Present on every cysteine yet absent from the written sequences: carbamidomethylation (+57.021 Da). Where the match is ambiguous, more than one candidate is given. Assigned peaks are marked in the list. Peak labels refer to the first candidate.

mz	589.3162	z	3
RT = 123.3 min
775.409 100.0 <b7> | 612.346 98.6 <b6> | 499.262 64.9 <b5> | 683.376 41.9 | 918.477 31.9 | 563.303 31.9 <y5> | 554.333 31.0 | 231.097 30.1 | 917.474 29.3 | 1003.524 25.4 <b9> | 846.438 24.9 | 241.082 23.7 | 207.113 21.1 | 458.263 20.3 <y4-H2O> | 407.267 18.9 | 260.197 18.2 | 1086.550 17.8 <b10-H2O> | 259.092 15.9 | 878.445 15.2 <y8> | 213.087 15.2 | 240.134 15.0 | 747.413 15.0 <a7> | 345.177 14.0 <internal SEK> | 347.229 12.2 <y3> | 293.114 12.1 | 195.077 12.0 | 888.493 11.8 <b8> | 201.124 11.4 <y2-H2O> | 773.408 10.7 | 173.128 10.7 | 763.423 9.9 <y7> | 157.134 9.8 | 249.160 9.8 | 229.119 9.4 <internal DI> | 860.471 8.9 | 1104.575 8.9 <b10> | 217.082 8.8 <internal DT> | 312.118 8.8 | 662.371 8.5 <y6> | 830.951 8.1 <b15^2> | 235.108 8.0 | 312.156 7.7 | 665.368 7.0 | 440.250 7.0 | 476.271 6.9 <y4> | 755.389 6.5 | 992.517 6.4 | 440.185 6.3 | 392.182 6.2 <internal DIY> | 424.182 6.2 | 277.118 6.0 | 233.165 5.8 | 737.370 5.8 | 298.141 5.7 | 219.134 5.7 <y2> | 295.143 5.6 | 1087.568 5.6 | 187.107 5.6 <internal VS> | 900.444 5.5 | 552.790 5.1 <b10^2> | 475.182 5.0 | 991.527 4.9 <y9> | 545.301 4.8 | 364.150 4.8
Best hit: RGAVDIYLDTVSEKLS
Match confidence: 99%
Next best: none
Formula: C77H128N20O27
Calculated monoisotopic mass: 1764.9258 Da
Share of listed intensity explained: 51%
Cleavages seen: 11 of 15
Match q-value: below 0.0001
Protein match: Alanine--glyoxylate aminotransferase family protein (aq_1593, O67530)
Precursor neutral mass: 1764.927 Da

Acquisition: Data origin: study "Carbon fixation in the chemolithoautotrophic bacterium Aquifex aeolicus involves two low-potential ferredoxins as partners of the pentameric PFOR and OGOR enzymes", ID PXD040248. Sample: Aquifex aeolicus. Sample conditions: strain: VF5; material: cells; medium: SME mineral medium with H2/CO2 and thiosulfate; time: late exponential phase; extract: soluble fraction. Protease for the digest: trypsin. Fragmentation was carried out by HCD, with Q Exactive as the instrument.